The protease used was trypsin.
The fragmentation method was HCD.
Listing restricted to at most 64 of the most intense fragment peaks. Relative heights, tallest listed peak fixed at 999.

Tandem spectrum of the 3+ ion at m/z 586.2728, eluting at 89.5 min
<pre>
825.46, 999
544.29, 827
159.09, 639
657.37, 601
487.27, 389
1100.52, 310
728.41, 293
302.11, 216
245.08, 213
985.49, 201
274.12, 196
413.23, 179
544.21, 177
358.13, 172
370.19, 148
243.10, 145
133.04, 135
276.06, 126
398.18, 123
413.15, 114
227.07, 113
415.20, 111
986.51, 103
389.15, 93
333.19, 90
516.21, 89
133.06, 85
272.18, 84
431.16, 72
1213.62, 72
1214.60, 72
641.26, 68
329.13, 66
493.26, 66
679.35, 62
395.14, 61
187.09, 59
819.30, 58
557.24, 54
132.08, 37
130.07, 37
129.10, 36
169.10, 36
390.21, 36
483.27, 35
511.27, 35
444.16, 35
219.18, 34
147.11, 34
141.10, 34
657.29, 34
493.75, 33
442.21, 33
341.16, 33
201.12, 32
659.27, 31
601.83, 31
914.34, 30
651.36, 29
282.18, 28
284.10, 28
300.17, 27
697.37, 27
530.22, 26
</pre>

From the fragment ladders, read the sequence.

For precursor m/z 586.2728 and charge 3+: neutral mass 1755.797 Da.

Reading from the C-terminal end, the y series starts at water plus a proton (19.018):
y1 147.11: +128.09 = K
y2 333.19: +186.08 = W
y3 390.21: +57.02 = G
y4 487.27: +97.06 = P
y5 544.29: +57.02 = G
y6 657.37: +113.08 = L/I
y7 728.41: +71.04 = A
y8 825.46: +97.05 = P
y9 985.49: +160.03 = C(+57.02)
y10 1100.52: +115.03 = D
y11 1213.62: +113.10 = L/I
End of the y ladder to MH+: 543.18 = a stretch of undetermined residues

b-ion series, N-terminus onward, starting at 1.007 (a proton):
b2 243.10: +242.09 = a gap consistent with N + Q
b3 358.13: +115.03 = D
b4 544.21: +186.08 = W
b5 657.29: +113.08 = L/I

Combined: [242.09]DWLDC[+57.0215]PALGPGWK. These steps give only the mass of each gap. Read L as L or I.

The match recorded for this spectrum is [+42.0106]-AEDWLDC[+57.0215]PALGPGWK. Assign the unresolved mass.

242.09: [+42.0106]-AE, 242.090 by calculation
The whole peptide comes to 1755.793 Da, against 1755.797 measured.

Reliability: 0.99
Fragment ions: y1 = 147.11, y2 = 333.19, y3 = 390.21, y4 = 487.27, y5 = 544.29, y6 = 657.37, y7 = 728.41, y8 = 825.46, y8^2 = 413.23, y9 = 985.49, y10 = 1100.52, y11 = 1213.62, b2 = 243.10, b3 = 358.13, b4 = 544.21, b5 = 657.29, y1-H2O = 129.10, b7-H2O = 914.34, a4 = 516.21, internal PA-CO = 141.10, internal PA = 169.10, internal ED-H2O = 227.07, internal ED = 245.08, internal WL-CO = 272.18, internal DW-CO = 274.12, internal DC[+57.0215] = 276.06, internal PAL = 282.18, internal WL = 300.17, internal DW = 302.11, internal C[+57.0215]PA = 329.13, internal PGW = 341.16, internal LDC[+57.0215] = 389.15, internal GPGW = 398.18, internal EDW-H2O = 413.15, internal DWL = 415.20, internal EDW = 431.16, internal C[+57.0215]PAL = 442.21, internal DC[+57.0215]PA = 444.16, internal DWLD = 530.22, immonium C(cam) = 133.04, immonium W = 159.09